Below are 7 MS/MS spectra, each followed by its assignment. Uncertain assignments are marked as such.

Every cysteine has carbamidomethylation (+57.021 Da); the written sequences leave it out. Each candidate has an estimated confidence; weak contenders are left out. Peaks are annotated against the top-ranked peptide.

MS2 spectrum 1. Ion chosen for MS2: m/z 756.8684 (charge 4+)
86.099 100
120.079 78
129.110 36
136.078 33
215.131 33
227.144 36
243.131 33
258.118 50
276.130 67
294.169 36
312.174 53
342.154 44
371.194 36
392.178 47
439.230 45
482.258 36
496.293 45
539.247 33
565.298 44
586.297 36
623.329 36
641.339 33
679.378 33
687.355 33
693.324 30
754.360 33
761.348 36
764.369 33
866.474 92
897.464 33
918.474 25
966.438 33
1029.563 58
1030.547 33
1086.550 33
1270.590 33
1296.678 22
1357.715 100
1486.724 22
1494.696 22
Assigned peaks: 1357.715 -> y11+, 86.099 -> imm L/I, 866.474 -> y7+, 120.079 -> imm F, 1029.563 -> y8+, 312.174 -> y2+, 439.230 -> b5-H2O+, 496.293 -> y4+, 136.078 -> imm Y, 754.360 -> b8-H2O+
Top candidate: VAANTPSMYSQELFQLSQYLQEALHR
How sure: 60%

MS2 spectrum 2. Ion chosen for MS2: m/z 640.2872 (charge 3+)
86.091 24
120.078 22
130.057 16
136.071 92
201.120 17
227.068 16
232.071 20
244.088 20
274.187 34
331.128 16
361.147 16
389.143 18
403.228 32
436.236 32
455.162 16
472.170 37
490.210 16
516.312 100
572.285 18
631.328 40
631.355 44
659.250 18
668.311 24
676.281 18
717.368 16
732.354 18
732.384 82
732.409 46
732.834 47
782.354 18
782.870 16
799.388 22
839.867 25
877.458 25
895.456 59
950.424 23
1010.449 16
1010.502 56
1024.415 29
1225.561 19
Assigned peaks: 516.312 -> y4+, 732.384 -> y6+, 895.456 -> y7+, 274.187 -> y2+, 403.228 -> y3+, 244.088 -> b2+, 1225.561 -> y10+, 389.143 -> b3-H2O+, 227.068 -> b2-NH3+
Top candidate: ENYTWSQDYTDLEVR
How sure: 99%
Mods: none
Theoretical neutral mass: 1917.8381 Da
Cleavages seen: 7 of 14
Protein: NudC domain-containing protein 3 (NUDCD3, Q8IVD9)

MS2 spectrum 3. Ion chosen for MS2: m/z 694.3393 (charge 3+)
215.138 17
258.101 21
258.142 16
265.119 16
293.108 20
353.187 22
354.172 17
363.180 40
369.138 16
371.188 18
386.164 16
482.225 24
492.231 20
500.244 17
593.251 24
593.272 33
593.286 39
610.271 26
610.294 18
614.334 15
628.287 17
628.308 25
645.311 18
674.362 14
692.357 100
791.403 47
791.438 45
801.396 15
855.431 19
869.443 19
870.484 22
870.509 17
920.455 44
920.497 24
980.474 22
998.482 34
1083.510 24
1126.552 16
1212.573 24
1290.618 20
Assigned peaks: 692.357 -> y6+, 791.403 -> y7+, 920.455 -> y8+, 363.180 -> y3+, 998.482 -> b8+, 593.272 -> y5+, 482.225 -> b4-NH3+, 1083.510 -> y9+, 1212.573 -> y10+, 980.474 -> b8-H2O+, 353.187 -> b3-H2O+, 492.231 -> y4+, 869.443 -> b7+, 610.294 -> b5-H2O+, 371.188 -> b3+, 354.172 -> b3-NH3+, 215.138 -> a2+, 628.287 -> b5+, 258.142 -> y2-H2O+, 386.164 -> int QQE
Top candidate: ELQQELQEYEVVTESEK
How sure: 99%
Mods: none
Theoretical neutral mass: 2079.9848 Da
Cleavages seen: 10 of 16
Protein: Synapse-associated protein 1 (SYAP1, Q96A49)

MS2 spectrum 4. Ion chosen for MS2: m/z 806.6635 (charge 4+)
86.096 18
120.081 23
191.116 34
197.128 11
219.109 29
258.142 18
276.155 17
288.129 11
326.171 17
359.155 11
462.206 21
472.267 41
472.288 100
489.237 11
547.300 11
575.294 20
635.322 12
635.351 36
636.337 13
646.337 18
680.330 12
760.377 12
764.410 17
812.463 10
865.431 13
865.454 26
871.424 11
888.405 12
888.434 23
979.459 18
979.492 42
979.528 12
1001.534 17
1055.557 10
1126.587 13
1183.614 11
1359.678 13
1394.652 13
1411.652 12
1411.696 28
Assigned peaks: 472.288 -> y4+, 635.351 -> y5+, 191.116 -> a2+, 219.109 -> b2+, 888.434 -> b9+, 120.081 -> imm F, 462.206 -> b5+, 575.294 -> b6+, 86.096 -> imm L/I, 258.142 -> y2-H2O+, 979.459 -> y8+, 646.337 -> b7+, 1001.534 -> b10+, 276.155 -> y2+, 865.431 -> y7+, 1359.678 -> b14+, 1394.652 -> y13-NH3+, 760.377 -> b8+, 1411.652 -> y13+, 871.424 -> b9-NH3+
Top candidate: AFAGDIANQLATDAVQILGGNGFNTEYPVEK
How sure: 90%
Mods: none
Theoretical neutral mass: 3222.5833 Da
Cleavages seen: 14 of 30
Protein: Medium-chain specific acyl-CoA dehydrogenase, mitochondrial (ACADM, P11310)

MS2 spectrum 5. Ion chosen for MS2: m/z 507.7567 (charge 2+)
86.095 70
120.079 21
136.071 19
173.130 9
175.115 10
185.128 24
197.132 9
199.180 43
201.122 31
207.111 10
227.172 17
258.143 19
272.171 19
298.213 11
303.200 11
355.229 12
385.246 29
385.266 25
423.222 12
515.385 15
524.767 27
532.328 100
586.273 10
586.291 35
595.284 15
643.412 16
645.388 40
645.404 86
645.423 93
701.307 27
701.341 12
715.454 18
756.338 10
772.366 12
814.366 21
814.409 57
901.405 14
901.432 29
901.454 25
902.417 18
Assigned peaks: 86.095 -> imm L/I, 814.409 -> y6+, 586.291 -> y4+, 201.122 -> b2+, 901.432 -> y7+, 701.307 -> y5+, 120.079 -> imm F, 258.143 -> y2-H2O+, 423.222 -> y3+, 173.130 -> a2+
Top candidate: LSLDYFEK
How sure: 99%
Mods: none
Theoretical neutral mass: 1013.5070 Da
Cleavages seen: 5 of 7
Protein: Zinc finger C4H2 domain-containing protein (ZC4H2, Q9NQZ6)

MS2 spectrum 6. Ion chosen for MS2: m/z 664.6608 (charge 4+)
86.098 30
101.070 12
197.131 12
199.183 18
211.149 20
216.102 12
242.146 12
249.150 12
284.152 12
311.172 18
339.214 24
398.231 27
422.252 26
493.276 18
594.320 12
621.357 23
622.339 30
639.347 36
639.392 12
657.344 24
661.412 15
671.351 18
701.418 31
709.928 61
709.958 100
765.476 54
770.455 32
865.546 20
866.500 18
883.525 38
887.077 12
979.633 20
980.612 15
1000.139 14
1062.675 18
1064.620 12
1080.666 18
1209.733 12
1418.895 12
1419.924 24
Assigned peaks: 709.928 -> y12++, 883.525 -> b8+, 639.347 -> b6-H2O+, 770.455 -> b7+, 701.418 -> y12-NH3++, 86.098 -> imm L/I, 657.344 -> b6+, 866.500 -> b8-NH3+, 311.172 -> b3-H2O+, 1080.666 -> y9+, 661.412 -> y11++, 1000.139 -> y17++, 639.392 -> y5+, 1064.620 -> b19-NH3++, 101.070 -> a1+, 242.146 -> b2+
Top candidate: QISQSILLLLQPLQTVIQKLHNK
How sure: 90%
Mods: none
Theoretical neutral mass: 2654.5847 Da
Cleavages seen: 8 of 22
Protein: Glomulin (GLMN, Q92990)

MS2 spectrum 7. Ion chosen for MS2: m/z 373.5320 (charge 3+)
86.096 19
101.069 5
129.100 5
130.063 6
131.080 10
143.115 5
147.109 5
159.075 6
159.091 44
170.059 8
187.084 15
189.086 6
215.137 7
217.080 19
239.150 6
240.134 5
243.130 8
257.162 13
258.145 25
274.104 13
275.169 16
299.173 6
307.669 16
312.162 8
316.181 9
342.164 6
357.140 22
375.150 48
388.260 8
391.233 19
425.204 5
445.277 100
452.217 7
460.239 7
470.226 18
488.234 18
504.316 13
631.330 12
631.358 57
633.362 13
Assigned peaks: 445.277 -> y4+, 631.358 -> y5+, 375.150 -> b4+, 159.091 -> imm W, 258.145 -> y2-NH3+, 357.140 -> b4-H2O+, 217.080 -> int DT, 86.096 -> imm L/I, 470.226 -> b5-H2O+, 488.234 -> b5+, 307.669 -> y5-NH3++, 275.169 -> y2+, 257.162 -> y2-H2O+, 274.104 -> b3+, 131.080 -> a2+, 316.181 -> y5++, 388.260 -> y3+, 215.137 -> int TL, 460.239 -> a5+, 159.075 -> b2+, 189.086 -> int DT-CO, 129.100 -> y1-H2O+
Top candidate: SADTLWGIQK
How sure: 99%
Mods: none
Theoretical neutral mass: 1117.5768 Da
Cleavages seen: 7 of 9
Protein: L-lactate dehydrogenase A chain (LDHA, P00338)

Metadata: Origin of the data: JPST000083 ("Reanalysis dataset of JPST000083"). The sample originates from Homo sapiens. Deep proteome profiling of a human induced pluripotent stem cell line by single-shot LC-MS/MS on a two-meter monolithic silica C18 capillary column without prefractionation. there are no experimental groups. Digestion was done with trypsin. Instrument used: TripleTOF 5600.